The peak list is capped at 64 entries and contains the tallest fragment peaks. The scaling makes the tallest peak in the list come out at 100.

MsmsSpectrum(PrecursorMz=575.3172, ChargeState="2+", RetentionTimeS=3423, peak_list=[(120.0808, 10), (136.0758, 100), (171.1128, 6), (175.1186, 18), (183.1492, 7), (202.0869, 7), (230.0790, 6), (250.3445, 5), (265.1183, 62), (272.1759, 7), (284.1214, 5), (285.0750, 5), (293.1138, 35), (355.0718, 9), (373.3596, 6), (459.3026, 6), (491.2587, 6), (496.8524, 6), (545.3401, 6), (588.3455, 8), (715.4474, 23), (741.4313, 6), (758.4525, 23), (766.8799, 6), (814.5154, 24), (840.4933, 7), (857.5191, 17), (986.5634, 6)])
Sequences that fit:
* YEVGLEK[Carbamyl]LR | 90%
Precursor error: +0.8 ppm; Backbone bonds with an ion: 6 of 8; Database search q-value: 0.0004; Protein's organism: Salpingoeca rosetta; Measured neutral mass: 1148.620 Da; Stretches of unproven order: G4-L5, K7-L8
Ion assignments: y1 (175.1186) | y3 (459.3026) | y4 (588.3455) | y6 (758.4525) | y7 (857.5191) | y8 (986.5634) | b2 (293.1138) | y6-NH3 (741.4313) | y7-NH3 (840.4933) | a2 (265.1183) | internal-GL (171.1128) | imm Y (136.0758)

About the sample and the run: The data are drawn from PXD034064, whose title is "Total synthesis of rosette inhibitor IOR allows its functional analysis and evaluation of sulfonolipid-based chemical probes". The study examines the function and protein binding partners of the bacterial sulfonolipid IOR-1A, an inhibitor of rosette formation in the choanoflagellate Salpingoeca rosetta. Synthetic photoaffinity IOR probes were applied to live cells or lysates of S. rosetta and of the bacteria Algoriphagus machipongonensis and Echinicola pacifica. After UV crosslinking, probe-bound proteins were enriched and identified by chemical proteomics. Enzymatic digestion was performed using trypsin.